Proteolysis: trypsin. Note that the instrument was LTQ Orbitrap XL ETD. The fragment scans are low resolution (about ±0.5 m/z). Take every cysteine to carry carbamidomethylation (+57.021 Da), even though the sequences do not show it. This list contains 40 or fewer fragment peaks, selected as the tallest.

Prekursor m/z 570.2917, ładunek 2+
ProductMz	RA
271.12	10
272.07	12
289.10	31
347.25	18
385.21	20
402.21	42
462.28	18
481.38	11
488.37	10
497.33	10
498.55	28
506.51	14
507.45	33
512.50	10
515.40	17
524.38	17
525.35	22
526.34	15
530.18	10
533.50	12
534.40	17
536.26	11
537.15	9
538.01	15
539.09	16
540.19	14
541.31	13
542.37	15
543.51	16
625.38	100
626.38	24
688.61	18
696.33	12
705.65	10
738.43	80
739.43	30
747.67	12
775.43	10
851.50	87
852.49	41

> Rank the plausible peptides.
CQLIYDVTK (prob. 0.99)

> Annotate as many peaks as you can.
y3 +VTK 347.25
y4 +D 462.28
y5 +Y 625.38
y6 +I 738.43
y7 +L 851.50
b2 +CQ 289.10
b3 +L 402.21
b4 +I 515.40
b2-H2O 271.12
b2-NH3 272.07
b3-NH3 385.21
b4-H2O 497.33
b6-H2O 775.43
y5+i 626.38
y6+i 739.43
y7+i 852.49

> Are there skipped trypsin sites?
Count: 0.